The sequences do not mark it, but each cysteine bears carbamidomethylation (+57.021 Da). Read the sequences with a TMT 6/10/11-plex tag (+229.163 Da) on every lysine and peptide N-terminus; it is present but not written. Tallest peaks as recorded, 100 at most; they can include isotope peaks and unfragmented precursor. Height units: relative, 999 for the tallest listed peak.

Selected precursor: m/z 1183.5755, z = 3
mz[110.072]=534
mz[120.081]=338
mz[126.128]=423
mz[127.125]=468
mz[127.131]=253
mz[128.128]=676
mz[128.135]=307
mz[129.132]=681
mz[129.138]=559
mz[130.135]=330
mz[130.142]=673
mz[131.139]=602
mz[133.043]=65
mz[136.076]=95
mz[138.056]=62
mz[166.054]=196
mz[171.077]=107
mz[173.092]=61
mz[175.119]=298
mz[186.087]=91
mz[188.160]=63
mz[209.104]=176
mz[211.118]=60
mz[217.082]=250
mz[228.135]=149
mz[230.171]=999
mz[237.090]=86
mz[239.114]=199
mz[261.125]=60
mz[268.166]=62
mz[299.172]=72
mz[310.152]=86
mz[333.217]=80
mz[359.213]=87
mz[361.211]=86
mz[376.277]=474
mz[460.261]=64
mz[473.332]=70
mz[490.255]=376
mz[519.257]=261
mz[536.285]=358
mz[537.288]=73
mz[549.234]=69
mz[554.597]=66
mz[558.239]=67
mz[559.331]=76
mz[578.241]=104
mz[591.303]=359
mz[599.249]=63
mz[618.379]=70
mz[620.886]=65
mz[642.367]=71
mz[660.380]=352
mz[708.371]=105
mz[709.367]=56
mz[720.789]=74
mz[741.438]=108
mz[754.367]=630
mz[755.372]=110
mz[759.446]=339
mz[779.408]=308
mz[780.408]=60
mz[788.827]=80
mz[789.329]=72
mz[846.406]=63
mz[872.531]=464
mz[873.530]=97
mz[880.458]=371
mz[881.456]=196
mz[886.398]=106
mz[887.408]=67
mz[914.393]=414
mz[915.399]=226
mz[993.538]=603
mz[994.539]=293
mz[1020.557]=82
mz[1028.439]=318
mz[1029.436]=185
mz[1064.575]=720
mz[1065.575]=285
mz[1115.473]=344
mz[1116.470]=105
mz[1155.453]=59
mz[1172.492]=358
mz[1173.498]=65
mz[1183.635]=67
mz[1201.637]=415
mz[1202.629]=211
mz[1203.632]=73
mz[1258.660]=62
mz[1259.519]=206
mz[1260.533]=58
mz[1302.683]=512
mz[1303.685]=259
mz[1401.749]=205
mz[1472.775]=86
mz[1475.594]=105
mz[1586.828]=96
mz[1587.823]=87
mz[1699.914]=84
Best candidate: METYCNSGSTDTSSVINAVTHALTAATPYTR 0.99
Formula: C146[13C]4H239N40[15N]O54S2; Mass error: +8.0 ppm; Matched intensity: 80%; Protein: D-beta-hydroxybutyrate dehydrogenase, mitochondrial (Bdh1, Q80XN0); Residues: 284-314; Organism: Mus musculus; Order not shown by the fragments: T10-D11, T12-V15, A26-T27, P28-T30
Matched peaks: 110.072 -> Imm-H, 126.128 -> reporter ion, 127.125 -> reporter ion, 127.131 -> reporter ion, 128.128 -> reporter ion, 128.135 -> reporter ion, 129.132 -> reporter ion, 129.138 -> reporter ion, 130.135 -> reporter ion, 130.142 -> reporter ion, 131.139 -> reporter ion, 133.043 -> Imm-C(cam), 136.076 -> Imm-Y, 173.092 -> int. TA, 175.119 -> y1, 186.087 -> int. NA, 209.104 -> int. HA, 211.118 -> int. TH-CO, 217.082 -> int. TD, 228.135 -> int. IN, 230.171 -> tag ion, 239.114 -> int. TH, 261.125 -> int. PY, 299.172 -> int. INA, 310.152 -> int. THA, 333.217 -> a1, 361.211 -> b1, 490.255 -> b2, 519.257 -> y4-NH3, 536.285 -> y4, 537.288 -> y4+i, 591.303 -> b3, 708.371 -> y6, 754.367 -> b4, 755.372 -> b4+i, 779.408 -> y7, 780.408 -> y7+i, 880.458 -> y8, 881.456 -> y8+i, 886.398 -> a5, 887.408 -> a5+i, 914.393 -> b5, 915.399 -> b5+i, 993.538 -> y9, 994.539 -> y9+i, 1028.439 -> b6, 1029.436 -> b6+i, 1064.575 -> y10, 1065.575 -> y10+i, 1115.473 -> b7, 1116.470 -> b7+i, 1155.453 -> b8-NH3, 1172.492 -> b8, 1173.498 -> b8+i, 1201.637 -> y11, 1259.519 -> b9, 1302.683 -> y12, 1303.685 -> y12+i, 1401.749 -> y13, 1472.775 -> y14, 1475.594 -> b11, 1586.828 -> y15, 1587.823 -> y15+i, 1699.914 -> y16

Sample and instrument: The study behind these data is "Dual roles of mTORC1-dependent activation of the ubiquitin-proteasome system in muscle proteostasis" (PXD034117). Sample from Mus musculus. Digest: trypsin. The mass spectrometer used for acquisition was Q Exactive HF.